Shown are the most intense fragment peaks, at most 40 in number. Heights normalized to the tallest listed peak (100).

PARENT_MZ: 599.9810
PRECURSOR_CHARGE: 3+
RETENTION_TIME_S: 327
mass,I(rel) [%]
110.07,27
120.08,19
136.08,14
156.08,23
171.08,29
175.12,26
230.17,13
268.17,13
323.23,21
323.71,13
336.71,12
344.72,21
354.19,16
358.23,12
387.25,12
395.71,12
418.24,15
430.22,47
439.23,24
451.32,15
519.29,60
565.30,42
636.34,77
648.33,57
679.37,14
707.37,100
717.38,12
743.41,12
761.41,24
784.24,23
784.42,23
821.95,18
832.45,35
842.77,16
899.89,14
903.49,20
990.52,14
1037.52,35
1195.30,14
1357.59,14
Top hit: [TMTpro]-EMAATSAAIETATAR (confidence 99%)
Modifications: a TMTpro tag on the N-terminus; Precursor error: -2.9 ppm; Matched intensity: 53%; Cleavages seen: 11 of 14; Protein match: Huntingtin-interacting protein 1 (HIP1, O00291); Location: 786-800; Species: Homo sapiens; Measured neutral mass: 1796.921 Da
Explained peaks: 707.37 = b4 | 636.34 = b3 | 519.29 = y5 | 648.33 = y6 | 565.30 = b2 | 1037.52 = b8 | 832.45 = y8 | 175.12 = y1 | 761.41 = y7 | 903.49 = y9 | 418.24 = y4 | 990.52 = y10 | 679.37 = a4 | 743.41 = y7-H2O

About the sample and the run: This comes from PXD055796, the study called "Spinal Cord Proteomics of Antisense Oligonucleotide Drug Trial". Species sampled: Homo sapiens. Experimental condition: run type: fraction series; material: spinal cord tissue; extract: high-pH reversed-phase peptide fraction; fraction: 58. Enzyme: trypsin. Instrument used: Orbitrap Astral. Fragmentation used: HCD.